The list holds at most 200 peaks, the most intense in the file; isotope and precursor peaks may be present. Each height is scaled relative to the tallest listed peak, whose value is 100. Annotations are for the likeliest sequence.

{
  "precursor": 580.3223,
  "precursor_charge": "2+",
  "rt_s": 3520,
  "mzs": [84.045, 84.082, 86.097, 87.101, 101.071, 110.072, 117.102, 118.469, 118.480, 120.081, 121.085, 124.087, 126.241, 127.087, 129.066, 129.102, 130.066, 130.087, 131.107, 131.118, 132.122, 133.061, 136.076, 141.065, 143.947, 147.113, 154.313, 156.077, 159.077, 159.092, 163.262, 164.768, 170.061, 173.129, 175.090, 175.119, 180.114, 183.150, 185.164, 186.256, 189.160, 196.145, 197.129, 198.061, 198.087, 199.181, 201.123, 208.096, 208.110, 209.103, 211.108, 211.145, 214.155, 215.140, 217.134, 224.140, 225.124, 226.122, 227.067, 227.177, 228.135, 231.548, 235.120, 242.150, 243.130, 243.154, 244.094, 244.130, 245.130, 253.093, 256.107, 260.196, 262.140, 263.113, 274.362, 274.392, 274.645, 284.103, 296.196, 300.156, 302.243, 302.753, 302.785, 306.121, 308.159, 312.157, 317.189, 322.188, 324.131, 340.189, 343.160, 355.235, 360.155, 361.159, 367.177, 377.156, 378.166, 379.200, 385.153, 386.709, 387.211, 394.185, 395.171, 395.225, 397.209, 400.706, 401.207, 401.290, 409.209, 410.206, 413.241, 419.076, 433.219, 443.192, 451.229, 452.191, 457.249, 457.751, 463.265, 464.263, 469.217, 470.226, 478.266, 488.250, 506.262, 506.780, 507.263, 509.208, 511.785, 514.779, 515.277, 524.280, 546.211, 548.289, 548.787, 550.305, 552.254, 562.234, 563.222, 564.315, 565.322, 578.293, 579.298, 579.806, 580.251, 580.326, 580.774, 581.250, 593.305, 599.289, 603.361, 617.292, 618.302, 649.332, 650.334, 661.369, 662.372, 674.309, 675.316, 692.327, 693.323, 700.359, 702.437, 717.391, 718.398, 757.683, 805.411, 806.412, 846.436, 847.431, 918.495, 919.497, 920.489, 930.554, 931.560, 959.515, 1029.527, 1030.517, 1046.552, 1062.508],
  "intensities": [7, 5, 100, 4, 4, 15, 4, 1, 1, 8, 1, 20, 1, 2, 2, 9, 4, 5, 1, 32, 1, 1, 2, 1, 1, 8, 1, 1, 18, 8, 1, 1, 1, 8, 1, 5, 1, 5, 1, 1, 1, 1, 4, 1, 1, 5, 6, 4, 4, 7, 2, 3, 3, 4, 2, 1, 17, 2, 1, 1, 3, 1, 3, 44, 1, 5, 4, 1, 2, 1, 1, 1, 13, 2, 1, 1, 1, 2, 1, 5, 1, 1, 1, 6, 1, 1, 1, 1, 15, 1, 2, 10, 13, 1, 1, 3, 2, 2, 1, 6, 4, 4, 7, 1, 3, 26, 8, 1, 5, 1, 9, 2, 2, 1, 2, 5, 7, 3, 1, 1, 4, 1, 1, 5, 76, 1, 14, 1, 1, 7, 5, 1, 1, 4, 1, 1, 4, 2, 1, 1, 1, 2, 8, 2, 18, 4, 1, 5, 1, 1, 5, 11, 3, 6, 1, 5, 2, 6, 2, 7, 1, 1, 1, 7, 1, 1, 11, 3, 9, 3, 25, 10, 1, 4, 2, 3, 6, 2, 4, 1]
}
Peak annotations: 147.113 y1 +K, 262.140 y2 +D, 409.209 y3 +F, 506.262 y4 +P, 692.327 y5 +E(cam), 805.411 y6 +L, 918.495 y7 +L, 1046.552 y8 +Q, 242.150 b2 +LQ, 355.235 b3 +L, 129.102 y1-H2O, 130.087 y1-NH3, 244.130 y2-H2O, 488.250 y4-H2O, 1029.527 y8-NH3, 514.779 y8-H2O^2, 224.140 b2-H2O, 225.124 b2-NH3, 214.155 a2, 580.326 precursor^2, 199.181 internal-LL-CO, 217.134 internal-PF-CO, 227.177 internal-LL, 245.130 internal-PF, 300.156 internal-LE(cam), 360.155 internal-PFD, 379.200 internal-LE(cam)P-H2O, 397.209 internal-LE(cam)P, 413.241 internal-LLE(cam), 84.045 imm Q-NH3, 84.082 imm K-NH3, 86.097 imm L/I, 101.071 imm Q, 120.081 imm F, 87.101 imm L/I+i, 121.085 imm F+i, 243.154 b2+i, 361.159 internal-PFD+i, 507.263 y4+i, 515.277 y8-H2O^2+i, 806.412 y6+i, 919.497 y7+i
Rank 1: LQLLE(cam)PFDK
Reliability: 0.90
Chemical formula: C54H86N12O16
Calculated monoisotopic mass: 1158.6285 Da
Error: +1.4 ppm
Cleavages seen: 8 of 8
Protein match: Aconitate hydratase, mitochondrial (mAcon1, Q9VIE8)
Taxon: Drosophila melanogaster
Neutral mass: 1158.630 Da
Residues whose order the peaks leave open: none

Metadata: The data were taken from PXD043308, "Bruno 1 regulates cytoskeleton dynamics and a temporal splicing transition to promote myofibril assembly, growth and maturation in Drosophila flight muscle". Derived from Drosophila melanogaster. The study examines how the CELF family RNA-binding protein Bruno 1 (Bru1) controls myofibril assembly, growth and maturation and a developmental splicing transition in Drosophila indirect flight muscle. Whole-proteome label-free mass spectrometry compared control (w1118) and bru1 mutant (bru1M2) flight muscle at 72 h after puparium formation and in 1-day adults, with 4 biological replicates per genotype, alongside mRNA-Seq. Sample conditions: material: flight muscle. The digesting enzyme was trypsin. Fragmentation was carried out by HCD, with Q Exactive HF as the instrument.